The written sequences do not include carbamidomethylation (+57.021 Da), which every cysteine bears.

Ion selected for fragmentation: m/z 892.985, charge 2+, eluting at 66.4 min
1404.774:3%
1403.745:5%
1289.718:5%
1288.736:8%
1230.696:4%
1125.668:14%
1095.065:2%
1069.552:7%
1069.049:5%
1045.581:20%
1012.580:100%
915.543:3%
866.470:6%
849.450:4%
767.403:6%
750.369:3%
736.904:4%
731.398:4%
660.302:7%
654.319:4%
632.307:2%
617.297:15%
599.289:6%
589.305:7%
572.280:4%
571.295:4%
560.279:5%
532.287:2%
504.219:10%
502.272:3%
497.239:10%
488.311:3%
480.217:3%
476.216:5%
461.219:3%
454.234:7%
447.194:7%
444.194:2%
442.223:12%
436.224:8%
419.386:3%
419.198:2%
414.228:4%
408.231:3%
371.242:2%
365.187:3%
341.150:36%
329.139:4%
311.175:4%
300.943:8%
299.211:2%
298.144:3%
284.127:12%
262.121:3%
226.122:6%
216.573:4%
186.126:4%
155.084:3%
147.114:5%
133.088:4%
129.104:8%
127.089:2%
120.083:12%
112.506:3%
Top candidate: (+43.01)-IGPADYIPALNEELVK, probability 85%
Modifications: carbamylation on the N-terminus; Monoisotopic mass: 1783.9356 Da; Bonds covered: 8 of 15; Residues the ladder does not order: I1-P3, P8-L10, N11-E12, E13-V15
Assigned peaks: 147.114 y1, 488.311 y4, 731.398 y6, 1012.580 y9, 1125.668 y10, 1288.736 y11, 1403.745 y12, 311.175 b3, 497.239 b5, 660.302 b6, 129.104 a1, 186.126 a2, 632.307 a6, 226.122 GPA internal, 284.127 PAD internal, 341.150 GPAD internal, 447.194 PADY internal, 560.279 PADYI internal, 654.319 PALNEE internal

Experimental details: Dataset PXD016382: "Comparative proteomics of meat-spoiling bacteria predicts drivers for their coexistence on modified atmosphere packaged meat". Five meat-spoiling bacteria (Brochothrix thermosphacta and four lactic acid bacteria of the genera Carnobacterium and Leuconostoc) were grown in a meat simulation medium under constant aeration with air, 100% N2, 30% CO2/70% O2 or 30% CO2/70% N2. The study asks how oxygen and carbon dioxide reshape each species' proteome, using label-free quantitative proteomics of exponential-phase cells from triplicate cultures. Recorded for this sample: material: bacterial cells; medium: meat simulation medium; time: exponential growth phase. Protein cleavage by trypsin. The mass spectrometer used was Q Exactive HF-X, with HCD as the fragmentation method.